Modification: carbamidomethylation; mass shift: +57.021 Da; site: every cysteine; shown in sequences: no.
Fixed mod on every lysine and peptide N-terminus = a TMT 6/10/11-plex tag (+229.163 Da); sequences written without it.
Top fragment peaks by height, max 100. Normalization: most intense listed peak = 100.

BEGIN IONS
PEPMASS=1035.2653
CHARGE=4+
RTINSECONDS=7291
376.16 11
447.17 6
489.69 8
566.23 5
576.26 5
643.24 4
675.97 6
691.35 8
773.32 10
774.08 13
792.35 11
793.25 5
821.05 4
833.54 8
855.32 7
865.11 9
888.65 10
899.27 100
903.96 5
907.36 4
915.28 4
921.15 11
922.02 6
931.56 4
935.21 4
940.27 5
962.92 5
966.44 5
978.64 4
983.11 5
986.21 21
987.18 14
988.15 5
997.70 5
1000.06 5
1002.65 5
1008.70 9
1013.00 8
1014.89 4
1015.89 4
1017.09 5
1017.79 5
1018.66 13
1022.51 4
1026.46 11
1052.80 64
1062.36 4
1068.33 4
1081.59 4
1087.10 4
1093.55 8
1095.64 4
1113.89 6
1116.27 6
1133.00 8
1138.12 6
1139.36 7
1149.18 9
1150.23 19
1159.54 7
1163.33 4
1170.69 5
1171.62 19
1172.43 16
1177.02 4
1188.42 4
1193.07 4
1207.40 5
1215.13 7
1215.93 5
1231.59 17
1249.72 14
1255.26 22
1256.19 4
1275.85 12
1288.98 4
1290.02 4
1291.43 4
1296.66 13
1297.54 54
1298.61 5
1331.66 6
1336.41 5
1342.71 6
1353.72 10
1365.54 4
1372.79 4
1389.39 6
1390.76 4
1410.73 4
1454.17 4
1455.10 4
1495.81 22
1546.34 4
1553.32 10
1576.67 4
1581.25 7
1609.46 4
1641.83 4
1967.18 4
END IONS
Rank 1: N(+0.98)GEVLGWPENQWRPPLPDNYPEGIDLETDEAK [very likely]
Modifications: deamidation on N1; Chemical formula: C180[13C]8H279N43[15N]2O60; Monoisotopic mass: 4137.0373 Da; Share of listed intensity explained: 42%; Neutral mass: 4137.032 Da
Ion assignments:
| m/z | ion |
|---|---|
| 376.16 | y1 |
| 447.17 | y2 |
| 576.26 | y3 |
| 691.35 | y4 |
| 792.35 | y5 |
| 921.15 | y6 |
| 773.32 | y12++ |
| 1017.79 | y16++ |
| 1171.62 | y19++ |
| 1249.72 | y20++ |
| 1342.71 | y21++ |
| 1576.67 | y25++ |
| 986.21 | b7 |
| 899.27 | b13++ |
| 1052.80 | b16++ |
| 1297.54 | b20++ |
| 1149.18 | y8 or b18-H2O++ |
| 793.25 | y5 M+1 |
| 922.02 | y6 M+1 |
| 987.18 | b7 M+1 |

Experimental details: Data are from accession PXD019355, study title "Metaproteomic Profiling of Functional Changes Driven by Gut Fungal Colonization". Derived from Mus musculus. Enzymatic digestion was performed using trypsin. Spectra were acquired by CID fragmentation; the instrument was Orbitrap Fusion Lumos. Fragment m/z values are accurate only to about 0.5.